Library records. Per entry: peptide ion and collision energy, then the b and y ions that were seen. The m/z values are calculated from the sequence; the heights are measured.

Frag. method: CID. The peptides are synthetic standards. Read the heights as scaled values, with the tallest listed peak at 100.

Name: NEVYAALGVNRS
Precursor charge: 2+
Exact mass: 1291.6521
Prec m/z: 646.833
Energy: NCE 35
m/e,Int.,Ion
244.093,7,b2
262.151,2,y2
343.161,19,b3
376.194,14,y3
475.262,11,y4
506.225,6,b4
525.291,1,y10^2+
532.284,48,y5
577.262,8,b5
594.312,100,b11^2+
716.405,16,y7
761.383,24,b7
787.442,16,y8
818.404,7,b8
917.473,12,b9
950.505,30,y9
1031.516,2,b10
1049.574,10,y10

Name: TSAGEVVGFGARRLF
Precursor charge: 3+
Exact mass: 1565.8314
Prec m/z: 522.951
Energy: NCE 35
m/e,Int.,Ion
189.087,7,b2
260.124,1,b3
433.753,1,y7^2+
446.188,2,b5
462.264,8,y8^2+
511.798,14,y9^2+
545.257,1,b6
561.333,20,y10^2+
625.854,12,y11^2+
644.325,1,b7
654.365,33,y12^2+
689.883,100,y13^2+
701.346,2,b8
733.399,18,y14^2+

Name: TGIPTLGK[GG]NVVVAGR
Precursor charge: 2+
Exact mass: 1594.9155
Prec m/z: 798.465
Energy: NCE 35
m/e,Int.,Ion
303.178,3,y3
402.246,4,y4
441.756,1,b8^2+
470.261,1,b5
501.314,4,y5
563.838,3,y10^2+
583.345,2,b6
597.846,5,b11^2+
600.383,1,y6
662.888,100,y12^2+
711.409,2,b14^2+
714.426,5,y7
719.430,5,y13^2+
747.941,1,y14^2+
882.504,2,b8
956.564,3,y8
996.547,1,b9
1013.585,11,y9
1095.616,2,b10
1126.669,3,y10
1194.684,3,b11
1227.717,1,y11
1293.753,3,b12
1324.770,4,y12
1364.790,2,b13